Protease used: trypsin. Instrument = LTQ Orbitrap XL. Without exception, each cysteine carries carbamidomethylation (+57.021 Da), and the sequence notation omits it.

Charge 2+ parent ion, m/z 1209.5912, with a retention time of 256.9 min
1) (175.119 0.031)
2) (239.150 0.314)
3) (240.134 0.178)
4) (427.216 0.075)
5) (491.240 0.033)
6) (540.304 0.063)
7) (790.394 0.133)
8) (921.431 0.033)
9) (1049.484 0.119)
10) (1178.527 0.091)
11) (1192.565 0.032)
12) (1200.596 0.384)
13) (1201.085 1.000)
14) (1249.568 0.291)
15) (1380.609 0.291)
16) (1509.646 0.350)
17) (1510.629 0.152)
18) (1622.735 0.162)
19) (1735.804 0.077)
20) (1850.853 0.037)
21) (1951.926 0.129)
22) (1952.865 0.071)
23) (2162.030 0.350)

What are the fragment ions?
y1+ = 175.119 | b2-H2O+ = 239.150 | b2-NH3+ = 240.134 | int PITD = 427.216 | y4+ = 491.240 | int PITDL = 540.304 | y7+ = 790.394 | y8+ = 921.431 | y9+ = 1049.484 | y10+ = 1178.527 | precursor-H2O++ = 1200.596 | precursor-NH3++ = 1201.085 | y11+ = 1249.568 | y12+ = 1380.609 | y13+ = 1509.646 | y14+ = 1622.735 | y15+ = 1735.804 | y16+ = 1850.853 | y17+ = 1951.926 | y19+ = 2162.030

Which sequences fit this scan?
QKPITDLLEMAEQMGIENMAR
Probability correct: 99%

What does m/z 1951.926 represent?
m/z 1951.926 corresponds to y17+, i.e. the last 17 residues (TDLLEMAEQMGIENMAR), charge 1+.

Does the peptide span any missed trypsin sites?
None.

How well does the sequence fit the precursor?
The deviation from the calculated m/z of 1209.5949 is -3.1 ppm.

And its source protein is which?
Transcription termination factor Rho (rho, Q88CG7), residues 8 to 28.